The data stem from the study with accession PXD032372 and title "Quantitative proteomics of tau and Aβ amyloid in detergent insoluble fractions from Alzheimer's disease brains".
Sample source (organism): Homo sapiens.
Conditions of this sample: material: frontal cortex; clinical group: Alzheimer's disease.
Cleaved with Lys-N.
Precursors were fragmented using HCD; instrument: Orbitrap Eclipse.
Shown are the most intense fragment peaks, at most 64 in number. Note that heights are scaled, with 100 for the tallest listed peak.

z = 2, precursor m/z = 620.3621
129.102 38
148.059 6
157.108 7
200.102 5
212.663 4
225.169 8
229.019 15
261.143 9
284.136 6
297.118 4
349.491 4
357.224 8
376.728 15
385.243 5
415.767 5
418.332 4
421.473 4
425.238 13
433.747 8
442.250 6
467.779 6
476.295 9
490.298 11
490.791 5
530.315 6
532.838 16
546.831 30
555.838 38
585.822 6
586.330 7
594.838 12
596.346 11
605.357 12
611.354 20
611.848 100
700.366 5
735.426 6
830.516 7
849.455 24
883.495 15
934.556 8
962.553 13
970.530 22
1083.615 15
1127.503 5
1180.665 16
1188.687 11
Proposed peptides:
- RLSPAARNILE: almost certain, 99%
Elemental formula: C53H94N18O16 | Error: +0.1 ppm | Share of listed intensity explained: 54% | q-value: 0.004 | Protein match: Pyruvate dehydrogenase protein X component, mitochondrial (PDHX, O00330) | Protein positions: 183-193 | Peptide ends: one end was not made by the enzyme
Matched peaks:
129.102 38 unknown
148.059 6 y_1
157.108 7 unknown
200.102 5 unknown
212.663 4 unknown
225.169 8 unknown
229.019 15 unknown
261.143 9 y_2
284.136 6 unknown
297.118 4 unknown
349.491 4 unknown
357.224 8 b_3
376.728 15 b_7++
385.243 5 unknown
415.767 5 unknown
418.332 4 unknown
421.473 4 unknown
425.238 13 b_8-NH3++
433.747 8 b_8++
442.250 6 y_8++
467.779 6 unknown
476.295 9 unknown
490.298 11 b_9++
490.791 5 unknown
530.315 6 unknown
532.838 16 unknown
546.831 30 b_10++
555.838 38 unknown
585.822 6 unknown
586.330 7 unknown
594.838 12 unknown
596.346 11 b_6
605.357 12 unknown
611.354 20 p-H2O++
611.848 100 p-NH3++
700.366 5 unknown
735.426 6 b_7-NH3
830.516 7 unknown
849.455 24 b_8-NH3
883.495 15 y_8
934.556 8 unknown
962.553 13 b_9-NH3
970.530 22 y_9
1083.615 15 y_10
1127.503 5 unknown
1180.665 16 unknown
1188.687 11 unknown